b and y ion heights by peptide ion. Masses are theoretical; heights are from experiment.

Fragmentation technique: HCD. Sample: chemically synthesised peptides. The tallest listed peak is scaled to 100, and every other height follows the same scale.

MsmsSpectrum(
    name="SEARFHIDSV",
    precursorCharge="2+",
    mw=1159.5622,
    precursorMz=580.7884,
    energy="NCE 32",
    ions={118.086: (4, "y1"), 205.118: (16, "y2"), 217.082: (10, "b2"), 288.119: (1, "b3"), 320.145: (4, "y3"), 364.677: (49, "b6(2+)"), 421.219: (13, "b7(2+)"), 433.229: (1, "y4"), 444.220: (10, "b4"), 472.751: (5, "y8(2+)"), 478.733: (100, "b8(2+)"), 522.249: (23, "b9(2+)"), 537.272: (1, "y9(2+)"), 570.288: (3, "y5"), 591.289: (9, "b5"), 717.357: (1, "y6"), 728.347: (95, "b6"), 841.432: (13, "b7"), 873.458: (1, "y7"), 944.495: (7, "y8"), 956.458: (11, "b8"), 1043.490: (1, "b9")}
)

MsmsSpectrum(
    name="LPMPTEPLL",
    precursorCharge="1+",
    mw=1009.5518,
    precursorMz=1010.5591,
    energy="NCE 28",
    ions={211.144: (38, "b2"), 245.186: (11, "y2"), 342.185: (17, "b3"), 342.239: (100, "y3"), 439.237: (10, "b4"), 471.281: (16, "y4"), 540.285: (20, "b5"), 766.380: (14, "b7"), 800.422: (32, "y7"), 879.464: (50, "b8"), 897.475: (48, "y8")}
)

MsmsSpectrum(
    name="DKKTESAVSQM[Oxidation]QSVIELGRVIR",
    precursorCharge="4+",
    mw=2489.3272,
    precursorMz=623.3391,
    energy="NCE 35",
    ions={175.119: (62, "y1"), 237.140: (2, "b4(2+)"), 244.129: (13, "b2"), 288.203: (4, "y2"), 300.701: (2, "y5(2+)"), 345.177: (3, "b6(2+)"), 357.243: (16, "y6(2+)"), 380.695: (9, "b7(2+)"), 387.271: (2, "y3"), 421.764: (13, "y7(2+)"), 430.230: (9, "b8(2+)"), 472.938: (5, "y12(3+)"), 473.272: (10, "b4"), 473.746: (5, "b9(2+)"), 478.306: (31, "y8(2+)"), 515.624: (2, "y13(3+)"), 527.840: (37, "y9(2+)"), 537.775: (5, "b10(2+)"), 544.635: (4, "y14(3+)"), 571.356: (100, "y10(2+)"), 601.337: (2, "y16(3+)"), 602.314: (7, "b5"), 635.385: (94, "y11(2+)"), 673.362: (4, "y18(3+)"), 689.346: (6, "b6"), 708.903: (51, "y12(2+)"), 760.384: (26, "b7"), 772.932: (12, "y13(2+)"), 816.448: (33, "y14(2+)"), 859.452: (13, "b8"), 865.983: (4, "y15(2+)"), 946.484: (4, "b9"), 1074.543: (2, "b10")}
)

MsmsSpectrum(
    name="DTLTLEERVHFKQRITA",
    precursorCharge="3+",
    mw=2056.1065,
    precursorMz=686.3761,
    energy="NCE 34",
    ions={217.082: (25, "b2"), 330.166: (3, "b3"), 431.214: (5, "b4"), 460.288: (2, "y4"), 500.788: (3, "y8(2+)"), 588.346: (4, "y5"), 628.373: (12, "y10(2+)"), 692.894: (24, "y11(2+)"), 716.441: (7, "y6"), 757.415: (31, "y12(2+)"), 813.957: (48, "y13(2+)"), 863.510: (7, "y7"), 864.481: (100, "y14(2+)"), 921.023: (31, "y15(2+)"), 1000.569: (3, "y8"), 1057.552: (2, "b9")}
)

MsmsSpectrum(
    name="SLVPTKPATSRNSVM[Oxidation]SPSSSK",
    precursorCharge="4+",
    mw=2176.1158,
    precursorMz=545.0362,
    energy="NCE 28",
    ions={147.113: (1, "y1"), 201.123: (40, "b2"), 234.145: (1, "y2"), 253.134: (1, "y5(2+)"), 296.650: (1, "y6(2+)"), 300.192: (8, "b3"), 321.177: (1, "y3"), 370.168: (1, "y7(2+)"), 408.209: (1, "y4"), 505.262: (2, "y5"), 517.919: (1, "y15(3+)"), 560.618: (6, "y16(3+)"), 592.294: (2, "y6"), 594.300: (2, "y17(3+)"), 598.290: (1, "y11(2+)"), 626.651: (100, "y18(3+)"), 641.806: (1, "y12(2+)"), 648.667: (1, "b19(3+)"), 659.674: (38, "y19(3+)"), 670.370: (1, "b13(2+)"), 692.330: (1, "y13(2+)"), 719.904: (1, "b14(2+)"), 727.849: (1, "y14(2+)"), 739.329: (2, "y7"), 776.375: (25, "y15(2+)"), 840.423: (3, "y16(2+)"), 890.947: (2, "y17(2+)"), 939.473: (1, "y18(2+)")}
)

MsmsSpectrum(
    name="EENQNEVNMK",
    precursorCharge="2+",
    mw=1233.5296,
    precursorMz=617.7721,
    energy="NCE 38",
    ions={147.113: (61, "y1"), 259.092: (17, "b2"), 278.153: (70, "y2"), 373.135: (4, "b3"), 392.196: (100, "y3"), 491.265: (54, "y4"), 620.307: (32, "y5"), 734.350: (45, "y6"), 862.409: (7, "y7"), 976.452: (14, "y8")}
)

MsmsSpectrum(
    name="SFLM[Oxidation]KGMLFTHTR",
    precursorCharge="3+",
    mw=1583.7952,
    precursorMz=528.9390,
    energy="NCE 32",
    ions={175.119: (47, "y1"), 207.116: (100, "y3(2+)"), 235.108: (32, "b2"), 257.640: (9, "y4(2+)"), 276.167: (14, "y2"), 331.174: (10, "y5(2+)"), 348.192: (6, "b3"), 387.716: (5, "y6(2+)"), 413.226: (27, "y3"), 481.747: (8, "y8(2+)"), 514.273: (50, "y4"), 545.795: (24, "y9(2+)"), 619.313: (31, "y10(2+)"), 623.322: (4, "b5"), 661.342: (50, "y5"), 675.855: (27, "y11(2+)"), 680.344: (8, "b6"), 774.426: (17, "y6"), 811.384: (12, "b7"), 905.466: (5, "y7"), 924.468: (5, "b8"), 962.488: (19, "y8"), 1090.583: (7, "y9")}
)

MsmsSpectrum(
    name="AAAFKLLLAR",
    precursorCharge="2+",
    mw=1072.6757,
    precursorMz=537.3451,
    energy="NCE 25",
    ions={143.081: (21, "b2"), 175.119: (15, "y1"), 214.119: (45, "b3"), 246.156: (12, "y2"), 357.255: (13, "y6(2+)"), 359.240: (21, "y3"), 361.187: (24, "b4"), 430.789: (43, "y7(2+)"), 466.308: (100, "y8(2+)"), 472.324: (43, "y4"), 489.282: (8, "b5"), 501.827: (38, "y9(2+)"), 585.408: (98, "y5"), 602.366: (19, "b6"), 713.503: (61, "y6"), 715.450: (13, "b7"), 828.534: (8, "b8"), 860.572: (30, "y7"), 899.571: (8, "b9"), 931.609: (18, "y8"), 1002.646: (1, "y9")}
)